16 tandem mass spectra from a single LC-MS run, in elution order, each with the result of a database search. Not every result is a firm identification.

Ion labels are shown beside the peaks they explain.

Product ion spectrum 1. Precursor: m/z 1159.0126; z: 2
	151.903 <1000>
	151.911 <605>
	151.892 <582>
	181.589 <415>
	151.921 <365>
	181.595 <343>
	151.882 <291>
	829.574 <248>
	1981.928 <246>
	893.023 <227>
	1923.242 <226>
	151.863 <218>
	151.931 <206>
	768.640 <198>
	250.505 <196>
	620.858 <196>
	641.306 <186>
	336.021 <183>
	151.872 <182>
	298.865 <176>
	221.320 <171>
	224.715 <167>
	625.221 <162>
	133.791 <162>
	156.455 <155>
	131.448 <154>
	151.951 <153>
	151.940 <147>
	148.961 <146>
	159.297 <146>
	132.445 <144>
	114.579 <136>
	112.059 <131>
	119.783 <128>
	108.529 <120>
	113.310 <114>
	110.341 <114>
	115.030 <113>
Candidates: unassigned

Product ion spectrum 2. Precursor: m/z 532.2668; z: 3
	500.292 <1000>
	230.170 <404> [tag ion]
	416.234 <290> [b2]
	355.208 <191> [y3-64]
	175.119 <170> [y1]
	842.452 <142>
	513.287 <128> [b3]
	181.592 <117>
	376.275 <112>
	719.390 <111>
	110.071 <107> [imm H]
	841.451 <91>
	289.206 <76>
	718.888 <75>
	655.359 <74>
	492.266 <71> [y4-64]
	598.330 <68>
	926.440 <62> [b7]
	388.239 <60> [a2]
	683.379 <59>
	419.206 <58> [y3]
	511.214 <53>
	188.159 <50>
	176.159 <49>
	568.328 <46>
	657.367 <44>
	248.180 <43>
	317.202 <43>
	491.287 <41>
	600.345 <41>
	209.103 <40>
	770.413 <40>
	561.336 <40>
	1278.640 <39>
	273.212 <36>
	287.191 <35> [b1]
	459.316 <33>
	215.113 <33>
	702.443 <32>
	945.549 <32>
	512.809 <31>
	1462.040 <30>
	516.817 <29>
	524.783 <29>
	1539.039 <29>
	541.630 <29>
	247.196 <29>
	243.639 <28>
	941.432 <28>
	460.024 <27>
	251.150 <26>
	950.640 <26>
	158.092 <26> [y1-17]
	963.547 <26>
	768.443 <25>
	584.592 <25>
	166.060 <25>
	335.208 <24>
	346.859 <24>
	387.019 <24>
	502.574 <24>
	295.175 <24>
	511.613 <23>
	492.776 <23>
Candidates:
1. (tmt)-GEPPNSDLHPM(ox)R (confidence 55%)

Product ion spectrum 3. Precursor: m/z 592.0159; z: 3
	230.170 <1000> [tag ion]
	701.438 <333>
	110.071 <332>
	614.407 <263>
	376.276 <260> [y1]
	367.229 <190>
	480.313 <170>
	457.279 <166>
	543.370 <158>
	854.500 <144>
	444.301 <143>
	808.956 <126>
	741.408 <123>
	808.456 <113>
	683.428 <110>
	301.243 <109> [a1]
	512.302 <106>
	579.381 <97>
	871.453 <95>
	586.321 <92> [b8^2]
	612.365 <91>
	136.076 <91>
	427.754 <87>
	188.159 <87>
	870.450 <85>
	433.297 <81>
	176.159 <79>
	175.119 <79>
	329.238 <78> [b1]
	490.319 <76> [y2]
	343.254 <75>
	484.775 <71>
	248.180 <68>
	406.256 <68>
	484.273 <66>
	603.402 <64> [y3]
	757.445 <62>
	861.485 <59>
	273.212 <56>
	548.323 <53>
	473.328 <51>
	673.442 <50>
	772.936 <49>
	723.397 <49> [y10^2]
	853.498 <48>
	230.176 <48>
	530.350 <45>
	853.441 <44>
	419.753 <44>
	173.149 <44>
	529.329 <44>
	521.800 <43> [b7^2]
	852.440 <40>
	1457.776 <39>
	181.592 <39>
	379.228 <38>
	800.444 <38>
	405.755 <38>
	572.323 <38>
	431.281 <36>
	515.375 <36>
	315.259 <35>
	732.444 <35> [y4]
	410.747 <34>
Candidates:
1. (tmt)-VEPMVTRELNK(tmt) (confidence 65%)

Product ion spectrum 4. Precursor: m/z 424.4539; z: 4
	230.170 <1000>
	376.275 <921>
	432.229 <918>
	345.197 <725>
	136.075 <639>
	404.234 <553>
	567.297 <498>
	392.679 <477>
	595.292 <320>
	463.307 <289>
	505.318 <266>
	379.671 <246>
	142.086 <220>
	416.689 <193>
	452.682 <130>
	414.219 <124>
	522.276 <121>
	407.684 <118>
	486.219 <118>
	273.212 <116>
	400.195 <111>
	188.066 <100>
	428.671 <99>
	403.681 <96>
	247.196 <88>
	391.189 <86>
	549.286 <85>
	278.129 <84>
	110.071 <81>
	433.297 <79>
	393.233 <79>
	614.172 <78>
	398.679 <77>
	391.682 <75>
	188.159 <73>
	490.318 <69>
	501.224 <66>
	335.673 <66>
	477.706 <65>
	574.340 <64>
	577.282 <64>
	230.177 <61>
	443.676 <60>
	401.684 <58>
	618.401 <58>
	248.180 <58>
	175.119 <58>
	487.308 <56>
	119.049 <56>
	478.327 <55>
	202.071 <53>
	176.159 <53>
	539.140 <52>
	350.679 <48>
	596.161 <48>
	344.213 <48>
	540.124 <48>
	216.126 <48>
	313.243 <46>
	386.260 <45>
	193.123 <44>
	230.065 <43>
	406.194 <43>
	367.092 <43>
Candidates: none found

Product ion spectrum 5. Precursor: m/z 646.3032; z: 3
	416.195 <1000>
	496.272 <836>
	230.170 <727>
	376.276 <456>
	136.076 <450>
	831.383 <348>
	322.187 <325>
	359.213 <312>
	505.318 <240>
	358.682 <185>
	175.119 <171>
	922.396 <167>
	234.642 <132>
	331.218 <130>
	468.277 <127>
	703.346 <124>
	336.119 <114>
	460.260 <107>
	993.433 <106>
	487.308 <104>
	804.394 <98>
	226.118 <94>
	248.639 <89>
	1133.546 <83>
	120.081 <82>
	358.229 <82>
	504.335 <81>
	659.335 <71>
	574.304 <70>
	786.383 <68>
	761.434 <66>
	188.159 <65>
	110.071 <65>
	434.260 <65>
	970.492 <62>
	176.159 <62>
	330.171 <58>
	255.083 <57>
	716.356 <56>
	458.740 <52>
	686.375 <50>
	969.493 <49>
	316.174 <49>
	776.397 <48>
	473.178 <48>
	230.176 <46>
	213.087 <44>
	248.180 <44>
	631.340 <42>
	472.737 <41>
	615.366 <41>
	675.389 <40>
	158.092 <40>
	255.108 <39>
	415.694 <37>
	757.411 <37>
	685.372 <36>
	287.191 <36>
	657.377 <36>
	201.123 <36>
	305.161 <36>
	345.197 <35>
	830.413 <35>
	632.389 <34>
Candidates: no peptide assigned

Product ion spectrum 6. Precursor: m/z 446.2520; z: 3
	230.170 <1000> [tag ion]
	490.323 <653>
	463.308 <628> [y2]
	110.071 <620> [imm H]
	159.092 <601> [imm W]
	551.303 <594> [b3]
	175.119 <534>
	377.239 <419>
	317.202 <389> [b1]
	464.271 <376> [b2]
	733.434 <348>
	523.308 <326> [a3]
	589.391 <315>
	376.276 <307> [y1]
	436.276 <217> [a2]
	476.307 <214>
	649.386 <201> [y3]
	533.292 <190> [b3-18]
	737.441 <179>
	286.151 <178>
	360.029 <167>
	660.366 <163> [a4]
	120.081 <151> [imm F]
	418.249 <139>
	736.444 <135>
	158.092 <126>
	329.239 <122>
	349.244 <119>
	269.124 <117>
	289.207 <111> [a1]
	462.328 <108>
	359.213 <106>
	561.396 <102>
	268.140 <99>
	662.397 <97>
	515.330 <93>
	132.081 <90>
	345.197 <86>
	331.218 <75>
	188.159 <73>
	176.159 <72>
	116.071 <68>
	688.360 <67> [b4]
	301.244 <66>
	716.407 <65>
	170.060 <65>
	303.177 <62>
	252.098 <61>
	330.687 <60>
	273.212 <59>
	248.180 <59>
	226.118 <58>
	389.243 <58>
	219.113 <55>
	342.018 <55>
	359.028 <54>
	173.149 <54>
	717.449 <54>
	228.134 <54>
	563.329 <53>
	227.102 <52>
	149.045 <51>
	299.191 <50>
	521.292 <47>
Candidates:
1. (tmt)-SFSHWSK(tmt) (confidence 90%)

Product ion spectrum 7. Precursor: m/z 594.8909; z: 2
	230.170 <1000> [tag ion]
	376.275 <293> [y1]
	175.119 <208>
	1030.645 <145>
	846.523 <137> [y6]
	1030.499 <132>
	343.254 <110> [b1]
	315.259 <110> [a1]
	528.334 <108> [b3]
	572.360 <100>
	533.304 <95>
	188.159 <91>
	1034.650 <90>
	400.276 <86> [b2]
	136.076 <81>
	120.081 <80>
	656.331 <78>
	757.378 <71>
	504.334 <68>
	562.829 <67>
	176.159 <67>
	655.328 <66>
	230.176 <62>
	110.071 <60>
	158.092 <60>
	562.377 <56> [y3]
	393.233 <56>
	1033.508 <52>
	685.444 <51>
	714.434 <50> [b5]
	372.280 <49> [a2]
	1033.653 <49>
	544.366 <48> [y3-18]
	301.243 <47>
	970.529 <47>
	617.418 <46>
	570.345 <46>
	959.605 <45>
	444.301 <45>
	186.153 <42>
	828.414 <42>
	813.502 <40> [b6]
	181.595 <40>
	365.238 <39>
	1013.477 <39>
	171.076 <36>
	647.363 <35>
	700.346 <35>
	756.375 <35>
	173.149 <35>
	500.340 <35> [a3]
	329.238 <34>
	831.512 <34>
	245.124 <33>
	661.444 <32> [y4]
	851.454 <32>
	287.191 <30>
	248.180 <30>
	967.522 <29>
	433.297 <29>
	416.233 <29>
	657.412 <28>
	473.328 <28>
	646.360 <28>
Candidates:
1. (tmt)-LGQVSVK(tmt) (confidence 40%)
2. (tmt)-IGQVSVK(tmt) (confidence 40%)

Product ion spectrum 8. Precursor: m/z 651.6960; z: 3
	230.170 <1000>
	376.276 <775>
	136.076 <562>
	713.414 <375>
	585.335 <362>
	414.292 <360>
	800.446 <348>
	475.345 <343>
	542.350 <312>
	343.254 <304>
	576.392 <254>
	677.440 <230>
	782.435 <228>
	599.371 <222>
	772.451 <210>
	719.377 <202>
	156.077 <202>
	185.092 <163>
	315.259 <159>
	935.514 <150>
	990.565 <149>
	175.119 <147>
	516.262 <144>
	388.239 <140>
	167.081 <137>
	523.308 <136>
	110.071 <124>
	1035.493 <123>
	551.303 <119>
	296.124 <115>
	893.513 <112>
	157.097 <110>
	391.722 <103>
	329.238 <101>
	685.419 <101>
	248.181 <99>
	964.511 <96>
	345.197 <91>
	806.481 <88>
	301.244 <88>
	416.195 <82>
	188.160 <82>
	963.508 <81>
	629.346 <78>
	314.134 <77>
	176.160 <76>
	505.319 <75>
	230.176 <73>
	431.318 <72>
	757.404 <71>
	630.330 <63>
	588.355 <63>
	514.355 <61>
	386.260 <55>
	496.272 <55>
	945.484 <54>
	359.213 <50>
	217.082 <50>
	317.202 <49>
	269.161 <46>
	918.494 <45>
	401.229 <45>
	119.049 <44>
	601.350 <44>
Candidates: none found

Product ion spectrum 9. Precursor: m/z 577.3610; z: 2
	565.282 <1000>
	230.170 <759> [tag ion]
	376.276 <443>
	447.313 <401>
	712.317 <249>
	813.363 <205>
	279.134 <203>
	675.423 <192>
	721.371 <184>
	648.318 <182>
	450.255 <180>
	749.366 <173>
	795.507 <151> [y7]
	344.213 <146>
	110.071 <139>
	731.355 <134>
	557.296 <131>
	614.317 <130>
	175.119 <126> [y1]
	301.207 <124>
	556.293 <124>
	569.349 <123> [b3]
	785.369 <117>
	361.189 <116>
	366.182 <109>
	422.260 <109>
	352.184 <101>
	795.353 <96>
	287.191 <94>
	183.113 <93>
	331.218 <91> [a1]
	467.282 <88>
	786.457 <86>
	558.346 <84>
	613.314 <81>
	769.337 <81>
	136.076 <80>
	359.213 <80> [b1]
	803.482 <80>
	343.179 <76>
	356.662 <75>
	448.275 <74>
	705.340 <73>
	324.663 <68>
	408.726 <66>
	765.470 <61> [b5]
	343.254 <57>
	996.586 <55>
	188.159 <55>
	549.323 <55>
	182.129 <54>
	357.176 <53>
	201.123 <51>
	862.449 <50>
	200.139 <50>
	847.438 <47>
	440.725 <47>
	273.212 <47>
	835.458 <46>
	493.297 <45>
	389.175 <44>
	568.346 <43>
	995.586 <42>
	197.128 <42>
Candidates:
1. (tmt)-EPLPVLTR (confidence 35%)
Likely interfering peptide: (tmt)-GYDM(ox)TLQVEAK(tmt), 3+, precursor 576.98. Ions: y1 376.28, y2 447.31, b2 450.26, b3 565.28, y4 675.42, b4 712.32, y5 803.48, b5 813.36

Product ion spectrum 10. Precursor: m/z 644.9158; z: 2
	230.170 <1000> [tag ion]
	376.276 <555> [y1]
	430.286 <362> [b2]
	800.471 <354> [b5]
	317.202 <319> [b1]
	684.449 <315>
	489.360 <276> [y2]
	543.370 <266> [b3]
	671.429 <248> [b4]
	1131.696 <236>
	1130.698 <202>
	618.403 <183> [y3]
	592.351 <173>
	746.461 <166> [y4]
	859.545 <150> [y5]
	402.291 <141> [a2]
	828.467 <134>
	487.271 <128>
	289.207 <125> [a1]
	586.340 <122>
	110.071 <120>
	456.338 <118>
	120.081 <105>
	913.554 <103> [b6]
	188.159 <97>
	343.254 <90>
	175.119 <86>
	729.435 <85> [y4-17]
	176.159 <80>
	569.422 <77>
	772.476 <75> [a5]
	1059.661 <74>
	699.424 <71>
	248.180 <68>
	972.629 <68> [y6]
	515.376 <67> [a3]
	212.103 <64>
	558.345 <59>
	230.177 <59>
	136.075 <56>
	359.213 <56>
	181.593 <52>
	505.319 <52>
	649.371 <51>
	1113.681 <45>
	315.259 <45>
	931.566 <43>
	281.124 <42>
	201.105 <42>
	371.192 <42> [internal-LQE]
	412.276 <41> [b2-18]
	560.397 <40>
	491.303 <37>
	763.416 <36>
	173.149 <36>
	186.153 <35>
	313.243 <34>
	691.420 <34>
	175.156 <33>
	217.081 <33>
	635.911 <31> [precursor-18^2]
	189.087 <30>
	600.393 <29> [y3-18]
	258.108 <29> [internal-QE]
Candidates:
1. (tmt)-SLLQELK(tmt) (confidence 50%)
2. (tmt)-SILQELK(tmt) (confidence 40%)
Likely interfering peptide: (tmt)-ILLDPNSEEVSEK(tmt), 3+, precursor 644.36. Ions: b2 456.34, y2 505.32, b3 569.42, y3 592.35, b4 684.45, y4 691.42

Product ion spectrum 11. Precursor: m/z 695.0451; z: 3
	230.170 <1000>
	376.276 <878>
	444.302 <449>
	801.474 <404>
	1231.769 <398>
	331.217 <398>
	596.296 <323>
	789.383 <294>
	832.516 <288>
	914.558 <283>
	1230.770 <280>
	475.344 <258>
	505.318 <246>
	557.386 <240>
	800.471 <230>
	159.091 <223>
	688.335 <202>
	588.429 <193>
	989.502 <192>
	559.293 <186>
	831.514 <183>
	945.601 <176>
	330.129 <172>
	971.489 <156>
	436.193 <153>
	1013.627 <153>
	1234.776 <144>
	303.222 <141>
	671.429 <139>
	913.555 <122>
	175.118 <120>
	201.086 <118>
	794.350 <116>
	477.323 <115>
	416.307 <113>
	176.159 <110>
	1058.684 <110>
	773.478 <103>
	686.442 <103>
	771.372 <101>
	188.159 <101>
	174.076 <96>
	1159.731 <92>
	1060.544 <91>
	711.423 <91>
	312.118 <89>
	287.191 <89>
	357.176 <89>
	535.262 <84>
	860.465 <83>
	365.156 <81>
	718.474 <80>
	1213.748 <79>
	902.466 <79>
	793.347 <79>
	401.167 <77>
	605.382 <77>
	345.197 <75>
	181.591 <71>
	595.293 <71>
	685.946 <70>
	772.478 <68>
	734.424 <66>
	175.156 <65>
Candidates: no peptide assigned
A peptide near this m/z would explain some peaks: (tmt)-TLINELVK(tmt), 2+, precursor 694.45. Ions: y1 376.28, b2 444.30, y2 475.34, b3 557.39, y3 588.43, b4 671.43, b5 800.47, y5 831.51, b6 913.56

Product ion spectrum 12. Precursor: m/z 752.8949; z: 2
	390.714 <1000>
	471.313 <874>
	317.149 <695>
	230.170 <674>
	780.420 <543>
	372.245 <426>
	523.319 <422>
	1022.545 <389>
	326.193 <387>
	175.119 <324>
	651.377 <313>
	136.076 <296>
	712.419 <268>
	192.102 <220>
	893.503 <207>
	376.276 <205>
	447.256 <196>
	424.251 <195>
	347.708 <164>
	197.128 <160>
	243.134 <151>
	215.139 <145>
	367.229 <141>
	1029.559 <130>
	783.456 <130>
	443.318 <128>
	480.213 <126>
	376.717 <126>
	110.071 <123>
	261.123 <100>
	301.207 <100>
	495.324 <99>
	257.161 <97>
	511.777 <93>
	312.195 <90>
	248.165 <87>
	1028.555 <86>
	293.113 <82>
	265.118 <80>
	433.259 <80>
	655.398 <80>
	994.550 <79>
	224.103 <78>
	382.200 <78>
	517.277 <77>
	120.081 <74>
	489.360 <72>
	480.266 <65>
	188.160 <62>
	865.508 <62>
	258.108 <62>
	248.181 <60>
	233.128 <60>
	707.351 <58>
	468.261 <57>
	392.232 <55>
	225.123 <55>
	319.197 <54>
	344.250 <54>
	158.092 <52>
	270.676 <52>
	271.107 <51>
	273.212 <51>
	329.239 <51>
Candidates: unidentified

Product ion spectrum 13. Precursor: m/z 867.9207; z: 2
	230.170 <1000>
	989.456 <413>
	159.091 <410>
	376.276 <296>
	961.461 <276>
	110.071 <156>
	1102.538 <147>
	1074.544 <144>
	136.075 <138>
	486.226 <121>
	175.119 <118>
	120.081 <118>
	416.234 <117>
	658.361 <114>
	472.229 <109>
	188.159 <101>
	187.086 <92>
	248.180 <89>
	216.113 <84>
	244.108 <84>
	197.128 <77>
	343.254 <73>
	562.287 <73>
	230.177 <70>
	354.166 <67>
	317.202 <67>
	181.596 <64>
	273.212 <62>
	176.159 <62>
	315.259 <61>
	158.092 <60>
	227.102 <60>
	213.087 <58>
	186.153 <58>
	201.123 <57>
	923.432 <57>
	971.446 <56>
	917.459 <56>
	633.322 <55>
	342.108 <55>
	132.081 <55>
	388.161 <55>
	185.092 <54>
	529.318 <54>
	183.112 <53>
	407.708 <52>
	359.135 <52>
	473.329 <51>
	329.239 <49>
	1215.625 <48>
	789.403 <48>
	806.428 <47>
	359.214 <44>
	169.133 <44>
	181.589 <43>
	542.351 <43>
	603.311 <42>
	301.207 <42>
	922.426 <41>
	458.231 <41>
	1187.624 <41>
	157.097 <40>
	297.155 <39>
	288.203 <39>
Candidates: not identified

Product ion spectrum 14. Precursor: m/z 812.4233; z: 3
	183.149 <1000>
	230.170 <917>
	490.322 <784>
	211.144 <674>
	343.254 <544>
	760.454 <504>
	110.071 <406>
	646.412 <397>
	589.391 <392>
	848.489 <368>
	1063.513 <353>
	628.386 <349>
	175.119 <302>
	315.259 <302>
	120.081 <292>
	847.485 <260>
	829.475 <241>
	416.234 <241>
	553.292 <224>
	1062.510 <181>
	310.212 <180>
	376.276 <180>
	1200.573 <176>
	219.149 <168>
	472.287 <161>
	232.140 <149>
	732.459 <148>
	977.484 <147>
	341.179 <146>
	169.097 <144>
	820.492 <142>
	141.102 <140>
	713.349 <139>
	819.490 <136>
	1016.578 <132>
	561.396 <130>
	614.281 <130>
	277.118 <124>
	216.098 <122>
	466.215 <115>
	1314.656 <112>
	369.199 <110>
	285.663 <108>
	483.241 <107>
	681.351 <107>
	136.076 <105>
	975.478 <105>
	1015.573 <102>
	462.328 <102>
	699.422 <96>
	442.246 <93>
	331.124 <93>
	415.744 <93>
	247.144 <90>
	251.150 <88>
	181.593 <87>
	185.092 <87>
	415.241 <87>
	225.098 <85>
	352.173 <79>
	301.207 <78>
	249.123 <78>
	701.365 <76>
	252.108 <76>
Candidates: unknown
A peptide near this m/z would explain some peaks: (tmt)-IFVGNSPAPIVFENTDLHSYVVMNHGR, 4+, precursor 811.42. Ions: y1 175.12, y2 232.14, y3 369.20, y4 483.24, b2 490.32, b3 589.39, y5 614.28, b4 646.41, y6 713.35, b5 760.45, b6 847.49, y8 975.48, b8 1015.57, y9 1062.51

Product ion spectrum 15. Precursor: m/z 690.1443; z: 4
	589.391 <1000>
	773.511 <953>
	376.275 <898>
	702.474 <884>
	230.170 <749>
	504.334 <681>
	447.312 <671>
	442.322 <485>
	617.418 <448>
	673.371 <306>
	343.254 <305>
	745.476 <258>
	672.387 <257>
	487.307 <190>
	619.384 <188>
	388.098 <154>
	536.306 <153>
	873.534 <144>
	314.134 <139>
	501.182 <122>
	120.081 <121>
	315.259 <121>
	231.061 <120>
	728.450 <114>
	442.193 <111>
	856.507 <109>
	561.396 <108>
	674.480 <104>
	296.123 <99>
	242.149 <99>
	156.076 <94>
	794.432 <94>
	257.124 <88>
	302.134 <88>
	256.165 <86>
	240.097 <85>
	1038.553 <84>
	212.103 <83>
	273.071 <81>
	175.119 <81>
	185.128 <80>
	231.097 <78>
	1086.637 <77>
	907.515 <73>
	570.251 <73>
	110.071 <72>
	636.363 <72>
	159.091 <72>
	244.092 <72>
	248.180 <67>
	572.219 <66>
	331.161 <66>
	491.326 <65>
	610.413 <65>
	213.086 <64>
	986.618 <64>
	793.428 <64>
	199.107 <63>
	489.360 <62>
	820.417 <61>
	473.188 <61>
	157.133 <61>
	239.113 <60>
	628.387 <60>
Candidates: unidentified

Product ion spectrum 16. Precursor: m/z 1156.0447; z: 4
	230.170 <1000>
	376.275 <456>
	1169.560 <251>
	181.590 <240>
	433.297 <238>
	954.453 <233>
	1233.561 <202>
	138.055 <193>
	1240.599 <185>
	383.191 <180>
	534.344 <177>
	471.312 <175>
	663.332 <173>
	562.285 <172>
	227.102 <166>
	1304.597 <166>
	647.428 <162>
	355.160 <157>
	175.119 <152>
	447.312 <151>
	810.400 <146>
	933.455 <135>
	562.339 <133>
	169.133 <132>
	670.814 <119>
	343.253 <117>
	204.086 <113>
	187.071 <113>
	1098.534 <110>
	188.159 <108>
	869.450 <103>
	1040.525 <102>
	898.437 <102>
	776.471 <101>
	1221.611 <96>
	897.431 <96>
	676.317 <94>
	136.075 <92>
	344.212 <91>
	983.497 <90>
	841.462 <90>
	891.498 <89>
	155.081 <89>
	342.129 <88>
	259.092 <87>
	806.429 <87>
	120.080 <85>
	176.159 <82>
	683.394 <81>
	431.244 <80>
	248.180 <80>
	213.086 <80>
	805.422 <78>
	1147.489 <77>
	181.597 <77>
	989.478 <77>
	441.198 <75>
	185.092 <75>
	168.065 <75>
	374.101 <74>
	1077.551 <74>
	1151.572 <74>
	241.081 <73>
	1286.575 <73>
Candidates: not identified
A peptide near this m/z would explain some peaks: (tmt)-NSMTFSGPVEDM(ox)FGYTVQQYENEEGK(tmt), 3+, precursor 1154.54. Ions: y1 376.28, b2 431.24, y2 433.30, b3 562.29, y3 562.34, b4 663.33, y5 805.42, b5 810.40, b6 897.43, b7 954.45

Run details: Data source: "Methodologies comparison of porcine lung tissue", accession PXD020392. The sample derives from Sus scrofa domesticus. The study compares lung proteomes of control pigs and pigs that breathed hydrogen sulfide, using this as a test case for MS2, SPS-MS3 and real-time-search MS3 acquisition of TMT-labelled peptides. All conditions are pooled in one TMT 11-plex, so each run holds a mix of control and H2S samples and differs only in acquisition method. Conditions of this sample: material: lung tissue; tmt mix: control and hydrogen sulfide inhalation lung samples; fraction: fraction 4. Protease for the digest: trypsin. For these measurements the instrument was Orbitrap Fusion Lumos and fragmentation was done by HCD.